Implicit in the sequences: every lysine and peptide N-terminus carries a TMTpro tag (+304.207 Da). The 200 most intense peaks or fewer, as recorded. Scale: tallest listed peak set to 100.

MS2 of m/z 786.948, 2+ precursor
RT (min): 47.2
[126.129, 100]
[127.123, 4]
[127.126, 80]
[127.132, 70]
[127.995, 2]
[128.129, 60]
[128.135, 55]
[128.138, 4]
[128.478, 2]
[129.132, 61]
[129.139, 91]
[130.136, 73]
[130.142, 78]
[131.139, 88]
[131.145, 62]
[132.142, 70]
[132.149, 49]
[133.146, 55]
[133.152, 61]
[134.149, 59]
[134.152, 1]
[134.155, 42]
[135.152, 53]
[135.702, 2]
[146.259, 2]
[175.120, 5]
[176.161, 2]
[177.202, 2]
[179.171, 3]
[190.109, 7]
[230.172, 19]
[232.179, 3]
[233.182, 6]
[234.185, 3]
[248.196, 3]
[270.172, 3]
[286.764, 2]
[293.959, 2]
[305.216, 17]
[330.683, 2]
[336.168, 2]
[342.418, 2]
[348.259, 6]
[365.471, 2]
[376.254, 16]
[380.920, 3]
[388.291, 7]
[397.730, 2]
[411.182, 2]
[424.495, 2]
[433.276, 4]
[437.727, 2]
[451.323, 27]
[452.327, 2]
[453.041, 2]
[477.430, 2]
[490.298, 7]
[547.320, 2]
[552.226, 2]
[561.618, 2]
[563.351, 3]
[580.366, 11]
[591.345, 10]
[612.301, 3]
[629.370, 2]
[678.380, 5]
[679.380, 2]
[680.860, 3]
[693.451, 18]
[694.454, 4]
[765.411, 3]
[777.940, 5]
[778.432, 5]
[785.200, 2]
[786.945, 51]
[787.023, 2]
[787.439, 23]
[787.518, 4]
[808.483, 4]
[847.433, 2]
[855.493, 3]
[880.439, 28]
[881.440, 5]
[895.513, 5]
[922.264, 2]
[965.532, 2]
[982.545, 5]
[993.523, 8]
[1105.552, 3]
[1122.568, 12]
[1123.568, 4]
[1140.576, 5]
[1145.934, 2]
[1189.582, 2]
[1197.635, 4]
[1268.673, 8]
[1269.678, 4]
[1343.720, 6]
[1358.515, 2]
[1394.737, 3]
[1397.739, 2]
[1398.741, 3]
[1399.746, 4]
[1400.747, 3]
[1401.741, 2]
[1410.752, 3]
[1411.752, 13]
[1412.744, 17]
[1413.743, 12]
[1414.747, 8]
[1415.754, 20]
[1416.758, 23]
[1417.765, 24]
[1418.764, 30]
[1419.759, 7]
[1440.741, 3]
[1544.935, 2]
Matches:
- ANTSSDLEK	99%
Mods: only the fixed ones; Chemical formula: C54[13C]14H115N13[15N]4O24; Calculated monoisotopic mass: 1571.8652 Da; Measured neutral mass: 1571.881 Da; Residues whose order the peaks leave open: none
Ions assigned: y1 = 451.32 | y2 = 580.37 | y3 = 693.45 | y4 = 808.48 | y5 = 895.51 | y6 = 982.55 | y8 = 1197.64 | b1 = 376.25 | b2 = 490.30 | b3 = 591.35 | b4 = 678.38 | b5 = 765.41 | b6 = 880.44 | b7 = 993.52 | b8 = 1122.57 | a1 = 348.26 | a3 = 563.35 | a7 = 965.53 | p-H2O++ = 777.94 | p-NH3++ = 778.43 | p++ = 786.95 | whole tag = 305.22 | tag reporter = 126.13 | tag reporter = 127.12 | tag reporter = 127.13 | tag reporter = 127.13 | tag reporter = 128.13 | tag reporter = 128.14 | tag reporter = 128.14 | tag reporter = 129.13 | tag reporter = 129.14 | tag reporter = 130.14 | tag reporter = 130.14 | tag reporter = 131.14 | tag reporter = 131.15 | tag reporter = 132.14 | tag reporter = 132.15 | tag reporter = 133.15 | tag reporter = 133.15 | tag reporter = 134.15 | tag reporter = 134.15 | tag reporter = 134.16 | tag reporter = 135.15 | y1 iso1 = 452.33 | b4 iso1 = 679.38 | y3 iso1 = 694.45 | b6 iso1 = 881.44 | b8 iso1 = 1123.57

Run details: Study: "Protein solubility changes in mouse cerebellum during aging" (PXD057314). The sample originates from Mus musculus. The sample: run type: fraction series; material: cerebellum; fraction: 54. Digestion was done with trypsin. Precursors were fragmented using HCD; instrument: Orbitrap Exploris 480.